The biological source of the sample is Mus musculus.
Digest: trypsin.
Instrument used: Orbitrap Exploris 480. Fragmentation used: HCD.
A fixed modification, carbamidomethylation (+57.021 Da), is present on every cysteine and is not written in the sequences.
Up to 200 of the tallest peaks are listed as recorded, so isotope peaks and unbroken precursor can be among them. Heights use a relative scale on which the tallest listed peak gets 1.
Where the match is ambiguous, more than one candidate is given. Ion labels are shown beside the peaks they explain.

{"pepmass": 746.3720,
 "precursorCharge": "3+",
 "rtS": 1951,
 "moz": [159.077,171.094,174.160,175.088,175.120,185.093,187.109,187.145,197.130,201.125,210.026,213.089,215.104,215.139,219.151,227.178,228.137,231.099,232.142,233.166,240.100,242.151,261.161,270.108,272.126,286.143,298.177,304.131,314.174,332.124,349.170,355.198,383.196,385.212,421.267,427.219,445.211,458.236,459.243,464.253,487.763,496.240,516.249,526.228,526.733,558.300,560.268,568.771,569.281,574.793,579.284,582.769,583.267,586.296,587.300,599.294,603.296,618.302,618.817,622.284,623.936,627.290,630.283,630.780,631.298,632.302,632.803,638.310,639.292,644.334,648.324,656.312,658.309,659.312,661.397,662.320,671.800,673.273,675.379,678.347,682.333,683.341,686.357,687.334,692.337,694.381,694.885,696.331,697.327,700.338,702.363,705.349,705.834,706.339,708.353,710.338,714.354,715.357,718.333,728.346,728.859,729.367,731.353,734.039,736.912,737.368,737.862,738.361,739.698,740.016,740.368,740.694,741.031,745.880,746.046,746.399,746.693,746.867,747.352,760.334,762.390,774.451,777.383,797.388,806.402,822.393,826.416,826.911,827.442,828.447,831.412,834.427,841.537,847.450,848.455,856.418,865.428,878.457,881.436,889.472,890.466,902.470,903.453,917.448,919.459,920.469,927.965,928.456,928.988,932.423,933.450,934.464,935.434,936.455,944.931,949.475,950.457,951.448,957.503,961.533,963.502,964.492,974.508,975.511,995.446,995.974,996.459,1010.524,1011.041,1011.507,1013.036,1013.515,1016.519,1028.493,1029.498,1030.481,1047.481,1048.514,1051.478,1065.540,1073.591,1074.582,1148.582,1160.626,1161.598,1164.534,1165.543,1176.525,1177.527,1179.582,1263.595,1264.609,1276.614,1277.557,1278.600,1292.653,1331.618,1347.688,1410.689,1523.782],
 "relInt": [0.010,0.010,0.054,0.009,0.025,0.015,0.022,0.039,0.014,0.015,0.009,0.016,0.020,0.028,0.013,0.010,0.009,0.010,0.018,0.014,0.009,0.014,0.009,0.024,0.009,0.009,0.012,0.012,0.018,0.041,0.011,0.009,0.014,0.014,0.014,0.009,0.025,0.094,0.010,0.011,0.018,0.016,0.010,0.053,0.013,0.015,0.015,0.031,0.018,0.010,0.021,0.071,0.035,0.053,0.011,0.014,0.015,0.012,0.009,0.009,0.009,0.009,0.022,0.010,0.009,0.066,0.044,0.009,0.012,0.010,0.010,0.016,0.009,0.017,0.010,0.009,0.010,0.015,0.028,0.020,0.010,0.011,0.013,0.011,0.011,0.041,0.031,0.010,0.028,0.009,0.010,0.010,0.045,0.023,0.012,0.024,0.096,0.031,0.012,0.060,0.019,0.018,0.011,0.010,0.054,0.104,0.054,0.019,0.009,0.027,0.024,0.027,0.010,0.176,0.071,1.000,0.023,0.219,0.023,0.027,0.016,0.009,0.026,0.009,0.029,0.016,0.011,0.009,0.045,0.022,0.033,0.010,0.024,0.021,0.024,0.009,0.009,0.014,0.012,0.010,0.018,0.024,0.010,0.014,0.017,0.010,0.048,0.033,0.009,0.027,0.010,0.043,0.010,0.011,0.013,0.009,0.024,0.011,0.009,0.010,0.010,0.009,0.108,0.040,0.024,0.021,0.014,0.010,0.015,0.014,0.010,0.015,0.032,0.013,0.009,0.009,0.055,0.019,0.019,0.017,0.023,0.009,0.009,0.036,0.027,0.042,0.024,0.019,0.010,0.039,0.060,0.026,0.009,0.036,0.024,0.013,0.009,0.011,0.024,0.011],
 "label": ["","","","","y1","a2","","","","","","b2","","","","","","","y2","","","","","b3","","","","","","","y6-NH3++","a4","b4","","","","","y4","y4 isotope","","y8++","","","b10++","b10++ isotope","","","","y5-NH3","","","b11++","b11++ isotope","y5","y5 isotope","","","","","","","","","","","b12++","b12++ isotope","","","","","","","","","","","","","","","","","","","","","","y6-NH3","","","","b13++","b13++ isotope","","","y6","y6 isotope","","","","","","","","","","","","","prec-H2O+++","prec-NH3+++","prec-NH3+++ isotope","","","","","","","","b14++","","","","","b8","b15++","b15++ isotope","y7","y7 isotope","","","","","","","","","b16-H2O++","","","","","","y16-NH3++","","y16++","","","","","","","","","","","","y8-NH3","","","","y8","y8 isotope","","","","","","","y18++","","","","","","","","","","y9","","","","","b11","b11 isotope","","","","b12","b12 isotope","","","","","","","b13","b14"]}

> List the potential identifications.
DPGLSQSHNDLVFLQQPEGR (0.99)

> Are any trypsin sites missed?
Zero.

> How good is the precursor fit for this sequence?
Using the theoretical m/z of 746.3697, one obtains an error of +3.1 ppm.

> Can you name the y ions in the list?
y1, y2, y4, y5, y6, y7, y8, y9, y16 and y18.